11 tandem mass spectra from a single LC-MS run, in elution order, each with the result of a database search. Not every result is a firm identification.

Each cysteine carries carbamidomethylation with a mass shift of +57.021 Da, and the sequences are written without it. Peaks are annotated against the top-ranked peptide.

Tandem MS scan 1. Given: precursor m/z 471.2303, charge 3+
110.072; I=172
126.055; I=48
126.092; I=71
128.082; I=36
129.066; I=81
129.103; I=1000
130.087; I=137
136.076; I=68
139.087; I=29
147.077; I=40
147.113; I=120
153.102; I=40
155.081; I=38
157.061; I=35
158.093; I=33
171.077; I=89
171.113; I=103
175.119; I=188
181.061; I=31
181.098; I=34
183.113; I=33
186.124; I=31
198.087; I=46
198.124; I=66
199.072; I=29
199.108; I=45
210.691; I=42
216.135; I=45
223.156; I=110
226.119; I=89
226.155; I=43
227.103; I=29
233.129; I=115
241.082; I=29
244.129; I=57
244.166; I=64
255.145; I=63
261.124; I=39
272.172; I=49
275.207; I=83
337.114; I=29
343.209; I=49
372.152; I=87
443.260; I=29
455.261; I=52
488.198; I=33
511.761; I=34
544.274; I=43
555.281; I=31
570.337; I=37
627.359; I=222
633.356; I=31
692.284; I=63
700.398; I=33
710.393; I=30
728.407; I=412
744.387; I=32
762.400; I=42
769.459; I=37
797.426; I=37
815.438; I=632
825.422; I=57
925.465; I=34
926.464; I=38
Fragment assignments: 147.113 -> y1 +K, 275.207 -> y2 +K, 633.356 -> y5 +DKD, 762.400 -> y6 +E, 925.465 -> y7 +Y, 511.761 -> y8^2+ +P, 555.281 -> y9^2+ +S, 129.103 -> y1-18, 130.087 -> y1-17, 744.387 -> y6-18, 198.087 -> b2-18, 199.072 -> b2-17, 372.152 -> b4-18, 136.076 -> Y immonium, 926.464 -> y7 isotope
Shortlist: {"QSSSPYEDKDKK": "highly likely"}
Modified residues: none
Formula: C59H94N16O24
Intensity explained: 32%
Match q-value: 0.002

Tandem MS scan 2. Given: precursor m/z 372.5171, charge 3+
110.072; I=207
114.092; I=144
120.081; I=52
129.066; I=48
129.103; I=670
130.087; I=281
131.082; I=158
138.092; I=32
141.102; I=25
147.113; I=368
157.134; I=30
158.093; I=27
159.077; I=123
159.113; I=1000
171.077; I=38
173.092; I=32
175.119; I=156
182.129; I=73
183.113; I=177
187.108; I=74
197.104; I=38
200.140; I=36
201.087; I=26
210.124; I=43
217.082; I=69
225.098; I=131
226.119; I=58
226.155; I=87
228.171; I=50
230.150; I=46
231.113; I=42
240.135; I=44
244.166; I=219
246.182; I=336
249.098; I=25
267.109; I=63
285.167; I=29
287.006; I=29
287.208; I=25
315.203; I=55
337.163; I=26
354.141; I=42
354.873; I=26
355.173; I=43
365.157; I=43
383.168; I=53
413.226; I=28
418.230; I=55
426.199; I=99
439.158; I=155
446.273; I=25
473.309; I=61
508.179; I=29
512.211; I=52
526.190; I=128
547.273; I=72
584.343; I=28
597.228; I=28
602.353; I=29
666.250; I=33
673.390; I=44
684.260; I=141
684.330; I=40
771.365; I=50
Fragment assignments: 147.113 -> y1 +K, 246.182 -> y2 +V, 418.230 -> y4 +GD, 547.273 -> y5 +E, 684.330 -> y6 +H, 771.365 -> y7 +S, 187.108 -> b2 +SV, 129.103 -> y1-18, 130.087 -> y1-17, 228.171 -> y2-18, 159.113 -> a2, 354.141 -> int(SHE), 383.168 -> int(SASH), 439.158 -> int(HEGD), 110.072 -> H immonium
Shortlist: {"SVSASHEGDVK": "almost certain"}
Modified residues: none
Formula: C45H74N14O19
Intensity explained: 53%
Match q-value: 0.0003

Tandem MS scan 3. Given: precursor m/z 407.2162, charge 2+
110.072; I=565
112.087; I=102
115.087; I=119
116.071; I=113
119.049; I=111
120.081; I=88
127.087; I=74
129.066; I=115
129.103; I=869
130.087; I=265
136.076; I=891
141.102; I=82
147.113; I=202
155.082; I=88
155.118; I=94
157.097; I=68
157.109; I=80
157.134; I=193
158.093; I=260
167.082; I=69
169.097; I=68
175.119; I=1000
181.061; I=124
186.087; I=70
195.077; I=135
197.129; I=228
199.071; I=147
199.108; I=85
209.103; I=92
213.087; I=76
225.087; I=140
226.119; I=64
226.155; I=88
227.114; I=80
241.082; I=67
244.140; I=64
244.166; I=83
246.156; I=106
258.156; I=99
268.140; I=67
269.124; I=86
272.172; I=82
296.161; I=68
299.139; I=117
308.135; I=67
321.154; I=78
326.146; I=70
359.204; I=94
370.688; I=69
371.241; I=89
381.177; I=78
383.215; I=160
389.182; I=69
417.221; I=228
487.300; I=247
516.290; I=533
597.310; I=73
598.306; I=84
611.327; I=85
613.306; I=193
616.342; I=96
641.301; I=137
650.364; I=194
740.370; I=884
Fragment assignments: 175.119 -> y1 +R, 371.241 -> y3 +PV, 186.087 -> b2 +QG, 157.109 -> y1-18, 611.327 -> y5-17, 158.093 -> a2, 112.087 -> R-17 immonium
Shortlist: {"QGEQPVR": "less likely"}

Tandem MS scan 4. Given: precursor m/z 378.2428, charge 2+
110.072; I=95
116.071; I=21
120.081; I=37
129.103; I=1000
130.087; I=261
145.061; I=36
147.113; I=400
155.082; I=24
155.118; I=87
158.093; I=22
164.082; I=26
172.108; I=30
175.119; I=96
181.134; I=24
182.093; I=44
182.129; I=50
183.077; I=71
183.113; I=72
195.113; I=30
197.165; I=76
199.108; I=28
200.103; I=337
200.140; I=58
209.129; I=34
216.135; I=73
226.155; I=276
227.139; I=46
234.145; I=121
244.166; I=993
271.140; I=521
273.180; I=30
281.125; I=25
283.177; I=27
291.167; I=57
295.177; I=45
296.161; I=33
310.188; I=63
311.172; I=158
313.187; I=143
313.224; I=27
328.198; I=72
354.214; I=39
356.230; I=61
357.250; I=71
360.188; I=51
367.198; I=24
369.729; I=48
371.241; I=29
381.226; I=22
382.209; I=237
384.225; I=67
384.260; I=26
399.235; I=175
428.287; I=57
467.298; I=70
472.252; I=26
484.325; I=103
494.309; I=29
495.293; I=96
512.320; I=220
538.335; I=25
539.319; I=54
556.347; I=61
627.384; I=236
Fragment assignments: 147.113 -> y1 +K, 244.166 -> y2 +P, 357.250 -> y3 +L, 428.287 -> y4 +A, 556.347 -> y5 +Q, 627.384 -> y6 +A, 200.140 -> b2 +KA, 328.198 -> b3 +Q, 399.235 -> b4 +A, 512.320 -> b5 +L, 129.103 -> y1-18, 130.087 -> y1-17, 226.155 -> y2-18, 227.139 -> y2-17, 539.319 -> y5-17, 182.129 -> b2-18, 183.113 -> b2-17, 310.188 -> b3-18, 311.172 -> b3-17, 381.226 -> b4-18, 382.209 -> b4-17, 494.309 -> b5-18, 495.293 -> b5-17, 371.241 -> a4, 484.325 -> a5, 369.729 -> parent-17^2+, 172.108 -> int(AQ-28), 200.103 -> int(AQ), 271.140 -> int(AQA), 313.187 -> int(QAL), 384.225 -> int(AQAL)
Shortlist: {"KAQALPK": "almost certain"}
Modified residues: none
Formula: C34H62N10O9
Intensity explained: 80%
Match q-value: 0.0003

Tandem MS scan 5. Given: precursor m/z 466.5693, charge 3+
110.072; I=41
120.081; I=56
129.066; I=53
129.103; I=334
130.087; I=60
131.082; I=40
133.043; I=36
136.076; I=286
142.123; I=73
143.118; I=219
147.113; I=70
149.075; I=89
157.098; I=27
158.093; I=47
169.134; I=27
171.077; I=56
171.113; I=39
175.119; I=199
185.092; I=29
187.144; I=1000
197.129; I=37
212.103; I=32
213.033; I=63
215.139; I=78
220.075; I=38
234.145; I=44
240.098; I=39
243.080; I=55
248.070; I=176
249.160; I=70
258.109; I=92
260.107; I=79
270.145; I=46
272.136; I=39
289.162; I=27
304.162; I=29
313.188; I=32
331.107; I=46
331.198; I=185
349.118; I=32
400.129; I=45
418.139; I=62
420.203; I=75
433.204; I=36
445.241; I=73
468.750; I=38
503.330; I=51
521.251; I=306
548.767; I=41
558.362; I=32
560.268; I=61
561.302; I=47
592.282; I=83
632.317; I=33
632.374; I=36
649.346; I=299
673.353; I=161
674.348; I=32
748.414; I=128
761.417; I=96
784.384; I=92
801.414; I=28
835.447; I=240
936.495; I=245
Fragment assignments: 175.119 -> y1 +R, 289.162 -> y2 +N, 420.203 -> y3 +M, 521.251 -> y4 +T, 649.346 -> y5 +K, 748.414 -> y6 +V, 835.447 -> y7 +S, 936.495 -> y8 +T, 468.750 -> y8^2+, 548.767 -> y9^2+ +C, 592.282 -> y10^2+ +S, 215.139 -> b2 +TL, 158.093 -> y1-17, 272.136 -> y2-17, 632.317 -> y5-17, 197.129 -> b2-18, 187.144 -> a2, 220.075 -> int(SC-28), 248.070 -> int(SC), 331.107 -> int(SCT-18), 349.118 -> int(SCT), 133.043 -> C(cam) immonium
Shortlist: {"TLSCTSVKTMNR": "almost certain"}
Modified residues: only the fixed ones
Formula: C55H100N18O20S2
Intensity explained: 51%
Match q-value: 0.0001

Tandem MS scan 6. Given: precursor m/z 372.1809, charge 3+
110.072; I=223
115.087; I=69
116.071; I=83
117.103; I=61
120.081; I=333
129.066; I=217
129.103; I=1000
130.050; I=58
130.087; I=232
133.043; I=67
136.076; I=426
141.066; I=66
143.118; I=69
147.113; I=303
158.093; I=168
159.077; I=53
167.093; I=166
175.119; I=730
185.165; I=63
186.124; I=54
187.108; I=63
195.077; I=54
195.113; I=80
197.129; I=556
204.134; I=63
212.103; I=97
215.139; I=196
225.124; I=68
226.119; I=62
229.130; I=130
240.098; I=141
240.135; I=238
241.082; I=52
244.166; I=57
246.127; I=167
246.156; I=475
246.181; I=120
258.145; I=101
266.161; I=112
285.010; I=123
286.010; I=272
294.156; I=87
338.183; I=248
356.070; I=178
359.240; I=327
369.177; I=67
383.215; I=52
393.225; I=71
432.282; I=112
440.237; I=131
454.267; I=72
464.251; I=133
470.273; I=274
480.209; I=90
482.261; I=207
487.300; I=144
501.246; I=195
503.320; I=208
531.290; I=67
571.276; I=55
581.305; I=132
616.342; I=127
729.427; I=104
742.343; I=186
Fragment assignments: 175.119 -> y1 +R, 246.156 -> y2 +A, 383.215 -> y3 +H, 440.237 -> y4 +G, 571.276 -> y5 +M, 742.343 -> y7 +GN, 158.093 -> y1-17, 229.130 -> y2-17, 110.072 -> H immonium, 133.043 -> C(cam) immonium
Shortlist: {"VCLGNMGHAR": "almost certain"}
Modified residues: only the fixed ones
Formula: C44H75N17O13S2
Intensity explained: 20%
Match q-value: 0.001

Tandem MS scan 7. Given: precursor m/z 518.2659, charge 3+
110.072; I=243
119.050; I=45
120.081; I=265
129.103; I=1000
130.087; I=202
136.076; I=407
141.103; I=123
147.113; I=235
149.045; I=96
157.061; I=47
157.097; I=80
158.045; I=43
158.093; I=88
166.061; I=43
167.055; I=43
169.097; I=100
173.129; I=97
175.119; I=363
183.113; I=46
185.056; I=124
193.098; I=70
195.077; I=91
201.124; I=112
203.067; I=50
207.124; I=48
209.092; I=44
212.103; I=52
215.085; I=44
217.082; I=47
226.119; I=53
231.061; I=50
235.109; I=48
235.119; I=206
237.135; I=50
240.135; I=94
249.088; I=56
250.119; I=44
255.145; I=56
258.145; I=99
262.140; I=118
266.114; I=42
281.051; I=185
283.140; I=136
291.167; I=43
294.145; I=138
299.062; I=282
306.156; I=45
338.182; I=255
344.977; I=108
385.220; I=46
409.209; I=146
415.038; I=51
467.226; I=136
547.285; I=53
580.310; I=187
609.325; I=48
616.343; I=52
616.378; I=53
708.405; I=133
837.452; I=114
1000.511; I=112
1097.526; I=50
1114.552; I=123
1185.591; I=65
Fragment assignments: 175.119 -> y1 +R, 338.182 -> y2 +Y, 467.226 -> y3 +E, 580.310 -> y4 +L, 708.405 -> y5 +K, 837.452 -> y6 +E, 1000.511 -> y7 +Y, 1114.552 -> y8 +N, 1185.591 -> y9 +A, 157.097 -> b2 +GV, 158.093 -> y1-17, 1097.526 -> y8-17, 129.103 -> a2, 141.103 -> int(PA-28), 169.097 -> int(PA), 212.103 -> int(NP), 240.135 -> int(EK-18), 258.145 -> int(EK), 283.140 -> int(NPA), 136.076 -> Y immonium
Shortlist: {"GVNPANYEKLEYR": "almost certain"}
Modified residues: none
Formula: C69H105N19O22
Intensity explained: 48%
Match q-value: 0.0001

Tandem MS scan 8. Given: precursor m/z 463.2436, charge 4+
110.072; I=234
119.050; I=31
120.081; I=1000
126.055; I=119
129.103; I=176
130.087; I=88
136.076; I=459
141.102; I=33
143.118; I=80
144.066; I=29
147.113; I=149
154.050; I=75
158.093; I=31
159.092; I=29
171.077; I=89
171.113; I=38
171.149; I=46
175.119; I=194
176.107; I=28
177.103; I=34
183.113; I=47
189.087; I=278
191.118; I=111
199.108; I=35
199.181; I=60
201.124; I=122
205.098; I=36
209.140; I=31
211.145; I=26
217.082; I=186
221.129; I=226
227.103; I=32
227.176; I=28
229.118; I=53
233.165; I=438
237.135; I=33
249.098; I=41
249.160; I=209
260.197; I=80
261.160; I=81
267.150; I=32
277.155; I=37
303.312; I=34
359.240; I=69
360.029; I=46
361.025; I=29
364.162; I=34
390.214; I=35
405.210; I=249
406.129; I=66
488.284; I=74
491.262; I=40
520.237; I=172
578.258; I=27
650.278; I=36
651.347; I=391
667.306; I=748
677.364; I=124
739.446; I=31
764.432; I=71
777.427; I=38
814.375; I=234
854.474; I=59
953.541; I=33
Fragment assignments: 147.113 -> y1 +K, 260.197 -> y2 +I, 739.446 -> y6, 854.474 -> y7 +D, 953.541 -> y8 +V, 217.082 -> b2 +SE, 129.103 -> y1-18, 130.087 -> y1-17, 189.087 -> a2, 364.162 -> int(PEH), 578.258 -> int(PEHVD), 110.072 -> H immonium, 120.081 -> F immonium
Shortlist: {"SEVAFPEHVDTQHLIK": "highly likely"}
Modified residues: none
Formula: C83H128N22O26
Intensity explained: 30%
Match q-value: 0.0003
Probably co-isolated: LFFDTER, 2+, precursor 464.23. Ions: 175.119 -> y1, 261.160 -> b2, 405.210 -> y3, 520.237 -> y4, 667.306 -> y5, 814.375 -> y6

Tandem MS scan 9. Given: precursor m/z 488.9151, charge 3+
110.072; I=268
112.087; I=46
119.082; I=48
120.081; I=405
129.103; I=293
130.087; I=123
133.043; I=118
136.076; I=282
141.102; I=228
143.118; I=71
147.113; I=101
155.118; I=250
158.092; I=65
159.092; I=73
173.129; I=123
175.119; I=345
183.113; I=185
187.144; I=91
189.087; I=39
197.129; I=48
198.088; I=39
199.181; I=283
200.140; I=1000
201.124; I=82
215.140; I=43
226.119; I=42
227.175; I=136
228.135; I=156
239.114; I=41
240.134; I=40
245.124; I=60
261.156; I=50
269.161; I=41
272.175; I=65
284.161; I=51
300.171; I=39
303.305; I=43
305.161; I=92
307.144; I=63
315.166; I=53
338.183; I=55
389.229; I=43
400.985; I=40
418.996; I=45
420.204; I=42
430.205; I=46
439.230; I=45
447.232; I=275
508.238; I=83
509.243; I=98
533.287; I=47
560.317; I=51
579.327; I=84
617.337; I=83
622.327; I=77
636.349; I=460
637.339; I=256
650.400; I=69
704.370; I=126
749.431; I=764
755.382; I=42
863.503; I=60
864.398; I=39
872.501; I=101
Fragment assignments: 175.119 -> y1 +R, 447.232 -> y4 +GQS, 560.317 -> y5 +L, 617.337 -> y6 +G, 704.370 -> y7 +S, 864.398 -> y8 +C, 300.171 -> b2 +LW, 158.092 -> y1-17, 245.124 -> y2-17, 430.205 -> y4-17, 272.175 -> a2, 112.087 -> R-17 immonium, 133.043 -> C(cam) immonium, 159.092 -> W immonium
Shortlist: {"LWSTLCSGLGQSR": "highly likely"}
Modified residues: only the fixed ones
Formula: C62H101N19O20S
Intensity explained: 17%
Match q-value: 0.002

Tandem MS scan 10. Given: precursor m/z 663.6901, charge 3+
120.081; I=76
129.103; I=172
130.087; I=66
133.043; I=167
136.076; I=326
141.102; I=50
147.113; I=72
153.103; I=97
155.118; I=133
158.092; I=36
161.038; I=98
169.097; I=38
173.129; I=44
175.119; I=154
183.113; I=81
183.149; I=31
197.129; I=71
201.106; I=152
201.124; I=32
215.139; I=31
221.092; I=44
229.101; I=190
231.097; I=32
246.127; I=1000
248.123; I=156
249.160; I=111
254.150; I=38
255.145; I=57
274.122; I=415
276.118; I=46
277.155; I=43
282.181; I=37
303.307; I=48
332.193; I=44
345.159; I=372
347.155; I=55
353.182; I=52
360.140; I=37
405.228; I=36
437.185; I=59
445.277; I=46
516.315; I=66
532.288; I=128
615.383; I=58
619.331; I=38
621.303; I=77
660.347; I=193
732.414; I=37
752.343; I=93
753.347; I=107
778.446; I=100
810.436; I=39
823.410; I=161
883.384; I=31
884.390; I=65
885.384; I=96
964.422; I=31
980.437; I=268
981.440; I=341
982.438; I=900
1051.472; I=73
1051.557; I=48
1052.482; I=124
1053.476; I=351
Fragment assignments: 175.119 -> y1 +R, 532.288 -> y4 +PYP, 660.347 -> y6 +GA, 823.410 -> y7 +Y, 282.181 -> b3 +LPA, 810.436 -> b9, 158.092 -> y1-17, 255.145 -> y2-17, 183.149 -> a2, 136.076 -> Y immonium
Shortlist: {"LPALSSPSGVTGVYGAPYPR": "highly likely"}
Modified residues: none
Formula: C91H141N23O27
Intensity explained: 14%
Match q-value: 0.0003
Probably co-isolated: LYCIYVAIGQK, 2+, precursor 664.36. Ions: 147.113 -> y1, 277.155 -> b2, 332.193 -> y3, 437.185 -> b3, 445.277 -> y4, 516.315 -> y5, 615.383 -> y6, 778.446 -> y7, 1051.557 -> y9

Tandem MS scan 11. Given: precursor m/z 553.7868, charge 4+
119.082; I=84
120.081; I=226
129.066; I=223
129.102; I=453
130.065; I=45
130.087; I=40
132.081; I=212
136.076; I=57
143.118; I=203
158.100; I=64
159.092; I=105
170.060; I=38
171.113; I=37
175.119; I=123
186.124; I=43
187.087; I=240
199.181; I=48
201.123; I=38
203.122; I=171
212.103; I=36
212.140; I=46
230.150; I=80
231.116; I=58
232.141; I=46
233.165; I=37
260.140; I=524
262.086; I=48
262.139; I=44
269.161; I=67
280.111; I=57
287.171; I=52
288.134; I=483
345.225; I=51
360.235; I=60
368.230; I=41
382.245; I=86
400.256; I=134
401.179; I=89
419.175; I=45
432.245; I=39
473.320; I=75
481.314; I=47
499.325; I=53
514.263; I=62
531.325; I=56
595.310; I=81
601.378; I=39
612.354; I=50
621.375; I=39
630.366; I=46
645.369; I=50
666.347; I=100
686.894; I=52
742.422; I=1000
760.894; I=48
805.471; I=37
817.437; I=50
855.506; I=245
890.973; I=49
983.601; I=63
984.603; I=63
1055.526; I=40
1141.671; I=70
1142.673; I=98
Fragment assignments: 175.119 -> y1 +R, 360.235 -> y3 +GK, 473.320 -> y4 +I, 601.378 -> y5 +Q, 805.471 -> y7 +GF, 269.161 -> y7^3+, 760.894 -> y13^2+, 817.437 -> y14^2+ +L, 890.973 -> y15^2+ +F, 171.113 -> b2 +GI, 143.118 -> a2, 120.081 -> F immonium
Shortlist: {"GITCFLVDRDTEGFQIGKR": "highly likely"}
Modified residues: only the fixed ones
Formula: C96H154N28O30S
Intensity explained: 14%
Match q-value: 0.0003

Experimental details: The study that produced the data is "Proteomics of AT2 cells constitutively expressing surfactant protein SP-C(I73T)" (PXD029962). The sample was obtained from Mus musculus. Recorded for this sample: strain: C57BL/6J; material: isolated lung alveolar type 2 cells; genotype: Sftpc I73T knock-in (I73T/CreERT). Enzymatic digestion was performed using trypsin. Tandem mass spectra were obtained on Q Exactive HF by means of HCD fragmentation.